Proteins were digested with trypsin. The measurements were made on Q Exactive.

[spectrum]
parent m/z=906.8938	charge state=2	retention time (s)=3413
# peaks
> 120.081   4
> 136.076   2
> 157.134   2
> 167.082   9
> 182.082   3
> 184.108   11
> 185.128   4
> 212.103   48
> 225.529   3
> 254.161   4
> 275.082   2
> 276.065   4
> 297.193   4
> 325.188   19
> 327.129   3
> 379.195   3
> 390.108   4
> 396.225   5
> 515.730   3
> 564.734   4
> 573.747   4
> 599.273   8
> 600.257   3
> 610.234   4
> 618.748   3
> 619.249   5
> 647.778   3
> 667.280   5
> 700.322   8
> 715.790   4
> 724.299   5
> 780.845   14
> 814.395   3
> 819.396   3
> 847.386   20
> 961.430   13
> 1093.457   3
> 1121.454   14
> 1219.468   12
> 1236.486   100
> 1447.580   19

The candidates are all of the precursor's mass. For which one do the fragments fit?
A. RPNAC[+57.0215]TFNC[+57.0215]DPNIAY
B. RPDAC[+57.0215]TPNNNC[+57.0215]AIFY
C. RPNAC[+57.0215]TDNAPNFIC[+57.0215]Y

Chosen: A (RPNAC[+57.0215]TFNC[+57.0215]DPNIAY).

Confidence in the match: 99%
Peaks accounted for: 120.081 immonium F, 136.076 immonium Y, 157.134 int(IA-CO), 182.082 y1, 184.108 int(PN-CO), 185.128 int(IA), 212.103 int(PN), 254.161 b2, 275.082 int(NC[+57.0215]), 276.065 int(C[+57.0215]D), 325.188 int(PNI), 327.129 int(DPN), 390.108 int(NC[+57.0215]D), 396.225 int(PNIA), 599.273 b5, 610.234 b10-NH3^2, 618.748 b10^2, 619.249 b10^2 M+1, 667.280 b11^2, 700.322 b6, 715.790 b12-NH3^2, 724.299 b12^2, 780.845 b13^2, 819.396 a7, 847.386 b7, 961.430 b8, 1121.454 b9, 1219.468 b10-NH3, 1236.486 b10, 1447.580 b12